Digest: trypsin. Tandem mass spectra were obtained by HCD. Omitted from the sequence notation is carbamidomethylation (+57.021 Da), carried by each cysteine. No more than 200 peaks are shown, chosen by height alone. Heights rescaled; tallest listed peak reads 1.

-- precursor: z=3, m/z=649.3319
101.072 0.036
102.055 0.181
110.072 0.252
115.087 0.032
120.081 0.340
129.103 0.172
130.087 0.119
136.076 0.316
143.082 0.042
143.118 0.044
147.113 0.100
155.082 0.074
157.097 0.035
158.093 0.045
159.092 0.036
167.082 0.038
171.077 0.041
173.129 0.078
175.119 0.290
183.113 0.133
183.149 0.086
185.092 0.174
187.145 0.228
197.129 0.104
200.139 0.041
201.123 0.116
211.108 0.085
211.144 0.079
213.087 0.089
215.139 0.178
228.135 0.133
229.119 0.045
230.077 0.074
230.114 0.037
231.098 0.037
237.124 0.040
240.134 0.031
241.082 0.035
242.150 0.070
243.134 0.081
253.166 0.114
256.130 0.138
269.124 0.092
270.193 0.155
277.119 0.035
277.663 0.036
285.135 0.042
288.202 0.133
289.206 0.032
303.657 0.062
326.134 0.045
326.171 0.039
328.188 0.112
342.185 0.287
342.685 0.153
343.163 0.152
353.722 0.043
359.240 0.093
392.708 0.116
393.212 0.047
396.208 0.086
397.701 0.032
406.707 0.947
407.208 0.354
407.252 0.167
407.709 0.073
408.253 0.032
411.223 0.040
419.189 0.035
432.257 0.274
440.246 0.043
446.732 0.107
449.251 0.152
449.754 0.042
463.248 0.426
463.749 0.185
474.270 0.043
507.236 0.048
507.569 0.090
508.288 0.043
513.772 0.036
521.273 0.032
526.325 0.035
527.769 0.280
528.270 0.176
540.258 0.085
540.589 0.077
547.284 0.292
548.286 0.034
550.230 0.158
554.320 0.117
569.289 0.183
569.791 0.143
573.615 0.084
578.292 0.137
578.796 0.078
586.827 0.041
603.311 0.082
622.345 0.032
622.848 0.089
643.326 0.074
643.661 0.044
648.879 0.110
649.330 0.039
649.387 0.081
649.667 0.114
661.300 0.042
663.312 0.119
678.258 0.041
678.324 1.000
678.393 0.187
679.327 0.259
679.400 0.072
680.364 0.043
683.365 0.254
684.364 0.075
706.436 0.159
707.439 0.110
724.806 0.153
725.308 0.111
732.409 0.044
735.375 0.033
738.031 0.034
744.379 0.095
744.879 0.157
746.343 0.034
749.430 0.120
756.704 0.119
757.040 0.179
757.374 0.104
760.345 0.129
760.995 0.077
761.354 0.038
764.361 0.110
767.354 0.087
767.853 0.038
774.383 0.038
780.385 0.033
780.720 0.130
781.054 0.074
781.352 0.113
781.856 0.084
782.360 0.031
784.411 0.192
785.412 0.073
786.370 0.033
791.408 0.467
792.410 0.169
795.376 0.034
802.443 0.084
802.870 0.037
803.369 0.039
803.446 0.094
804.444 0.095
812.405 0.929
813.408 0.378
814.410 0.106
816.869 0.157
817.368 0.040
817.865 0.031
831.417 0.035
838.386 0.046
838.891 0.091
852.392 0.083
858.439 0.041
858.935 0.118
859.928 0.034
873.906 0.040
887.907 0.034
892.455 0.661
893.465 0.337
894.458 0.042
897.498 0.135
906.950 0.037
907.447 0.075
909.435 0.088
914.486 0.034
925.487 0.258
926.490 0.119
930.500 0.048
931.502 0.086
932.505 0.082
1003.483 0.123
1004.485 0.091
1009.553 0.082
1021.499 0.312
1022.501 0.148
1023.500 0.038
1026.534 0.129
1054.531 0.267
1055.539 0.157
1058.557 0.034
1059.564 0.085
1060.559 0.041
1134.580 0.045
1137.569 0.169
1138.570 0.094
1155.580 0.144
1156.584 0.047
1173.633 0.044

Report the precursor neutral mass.
A neutral mass of 1944.974 Da follows from (m/z − 1.00728) × 3.

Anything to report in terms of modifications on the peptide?
No reportable modification.

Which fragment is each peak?
147.113 y1 +K, 432.257 y3 +RE, 547.284 y4 +D, 678.324 y5 +M, 791.408 y6 +I, 396.208 y6++, 892.455 y7 +T, 446.732 y7++, 1021.499 y8 +E, 1134.580 y9 +L, 270.193 b2 +LR, 407.252 b3 +H, 554.320 b4 +F, 277.663 b4++, 683.365 b5 +E, 342.185 b5++, 812.405 b6 +E, 406.707 b6++, 925.487 b7 +L, 463.248 b7++, 1054.531 b8 +E, 527.769 b8++, 1155.580 b9 +T, 578.292 b9++, 129.103 y1-H2O, 130.087 y1-NH3, 661.300 y5-NH3, 774.383 y6-NH3, 1003.483 y8-H2O, 253.166 b2-NH3, 795.376 b6-NH3, 397.701 b6-H2O++, 1137.569 b9-H2O, 569.289 b9-H2O++, 526.325 a4, 784.411 a6, 897.498 a7, 1026.534 a8, 643.326 precursor-H2O+++, 649.330 precursor+++, 187.145 TI-CO internal, 197.129 TI-H2O internal, 213.087 ET-H2O internal, 215.139 TI internal, 231.098 ET internal, 243.134 EL internal, 277.119 FE internal, 285.135 HF internal, 102.055 imm. E, 110.072 imm. H, 120.081 imm. F, 342.685 b5++ isotope, 407.208 b6++ isotope, 407.709 b6++ 2nd isotope, 408.253 b3 isotope, 463.749 b7++ isotope, 528.270 b8++ isotope, 548.286 y4 isotope, 569.791 b9-H2O++ isotope, 578.796 b9++ isotope, 643.661 precursor-H2O+++ isotope, 679.327 y5 isotope, 684.364 b5 isotope, 785.412 a6 isotope, 792.410 y6 isotope, 813.408 b6 isotope, 814.410 b6 2nd isotope, 893.465 y7 isotope, 926.490 b7 isotope, 1004.485 y8-H2O isotope, 1022.501 y8 isotope, 1023.500 y8 2nd isotope, 1055.539 b8 isotope, 1138.570 b9-H2O isotope, 1156.584 b9 isotope

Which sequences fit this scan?
LRHFEELETIMDREK [99%]
Looks chimeric with: LNDLEDALQQAKEDLAR, 3+, precursor 648.00. Ions: 175.119 y1, 228.135 b2, 343.163 b3, 359.240 y3, 474.270 y4, 603.311 y5, 802.443 y7, 930.500 y8, 1058.557 y9